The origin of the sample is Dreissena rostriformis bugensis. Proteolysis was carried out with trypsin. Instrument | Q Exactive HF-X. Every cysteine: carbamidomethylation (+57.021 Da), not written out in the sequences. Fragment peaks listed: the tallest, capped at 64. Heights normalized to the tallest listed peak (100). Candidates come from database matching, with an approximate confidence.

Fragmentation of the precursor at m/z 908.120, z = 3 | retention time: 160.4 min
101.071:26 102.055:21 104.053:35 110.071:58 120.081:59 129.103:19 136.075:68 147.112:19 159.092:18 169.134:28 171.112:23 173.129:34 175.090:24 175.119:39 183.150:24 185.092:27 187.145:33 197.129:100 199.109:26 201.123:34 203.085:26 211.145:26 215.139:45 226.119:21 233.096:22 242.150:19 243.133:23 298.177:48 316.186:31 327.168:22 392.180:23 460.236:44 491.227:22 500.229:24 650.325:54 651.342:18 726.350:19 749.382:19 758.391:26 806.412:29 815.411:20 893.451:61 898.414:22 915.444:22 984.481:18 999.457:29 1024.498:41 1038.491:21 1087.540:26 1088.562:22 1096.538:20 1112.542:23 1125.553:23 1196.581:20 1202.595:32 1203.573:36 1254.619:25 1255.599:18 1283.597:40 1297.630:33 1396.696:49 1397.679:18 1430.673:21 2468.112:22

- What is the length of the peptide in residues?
  The peptide has 25 residues.

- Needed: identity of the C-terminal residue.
  Residue: arginine (R).

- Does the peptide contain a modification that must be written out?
  No reportable modification.

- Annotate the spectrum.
  imm. M 104.05 | imm. H 110.07 | imm. Y 136.08 | internal-TP-CO 171.11 | internal-IS-CO 173.13 | y1 175.12 | a2 187.15 | b2-H2O 197.13 | internal-TP 199.11 | internal-IS 201.12 | b2 215.14 | internal-TM 233.10 | b3-H2O 298.18 | b3 316.19 | y5 650.33 | y7 806.41 | y15-NH3++ 815.41 | y8 893.45 | b17++ 915.44 | y9 1024.50 | b21++ 1087.54 | y20-NH3++ 1096.54 | y10 1125.55 | y11 1196.58 | y23++ 1254.62 | y12 1283.60 | y13 1396.70

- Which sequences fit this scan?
  LTTPTYGDLNHLISATMSGVTTCLR (confidence 99%)